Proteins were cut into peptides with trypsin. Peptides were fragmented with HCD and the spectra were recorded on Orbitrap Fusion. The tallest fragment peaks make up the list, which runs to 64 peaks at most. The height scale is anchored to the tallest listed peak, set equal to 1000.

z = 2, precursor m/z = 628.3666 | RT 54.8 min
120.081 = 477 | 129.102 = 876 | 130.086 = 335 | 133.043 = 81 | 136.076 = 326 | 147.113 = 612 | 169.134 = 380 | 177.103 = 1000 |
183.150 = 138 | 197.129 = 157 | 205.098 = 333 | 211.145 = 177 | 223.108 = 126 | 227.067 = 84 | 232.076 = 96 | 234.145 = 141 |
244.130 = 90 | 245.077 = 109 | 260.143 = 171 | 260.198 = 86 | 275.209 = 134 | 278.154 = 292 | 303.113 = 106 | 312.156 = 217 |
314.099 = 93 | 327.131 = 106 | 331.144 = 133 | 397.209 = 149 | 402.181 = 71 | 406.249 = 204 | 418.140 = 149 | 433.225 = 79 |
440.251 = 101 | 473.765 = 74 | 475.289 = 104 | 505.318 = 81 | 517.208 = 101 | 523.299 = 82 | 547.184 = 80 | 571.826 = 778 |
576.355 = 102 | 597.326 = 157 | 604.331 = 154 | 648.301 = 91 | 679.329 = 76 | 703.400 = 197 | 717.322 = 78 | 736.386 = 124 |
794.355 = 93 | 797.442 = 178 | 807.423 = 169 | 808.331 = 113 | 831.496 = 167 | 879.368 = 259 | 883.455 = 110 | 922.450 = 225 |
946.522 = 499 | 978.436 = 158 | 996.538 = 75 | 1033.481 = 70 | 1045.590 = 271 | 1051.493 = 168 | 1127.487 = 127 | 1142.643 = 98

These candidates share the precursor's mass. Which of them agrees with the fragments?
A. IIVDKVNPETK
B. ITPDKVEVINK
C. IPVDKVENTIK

(C)
Counting the matched b and y ions gives 3 for A, 3 for B and 14 for C.

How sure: 0.99
Assignments: y1-H2O at 129.102; y1-NH3 at 130.086; y1 at 147.113; a2 at 183.150; b2 at 211.145; y2 at 260.198; internal PVD at 312.156; internal PVDK at 440.251; y8^2+ at 473.765; y4 at 475.289; y9^2+ at 523.299; y10^2+ at 571.826; y5 at 604.331; y6 at 703.400; y7 at 831.496; y8 at 946.522; b9 at 996.538; y9 at 1045.590; y10 at 1142.643
Probable co-eluting peptide: KGFEDAC[Carbamidomethyl]AVMK (2+, m/z 628.29): y2 at 278.154; b6 at 648.301; y6 at 679.329; y7 at 794.355; b7 at 808.331; b8 at 879.368; b9 at 978.436; y10 at 1127.487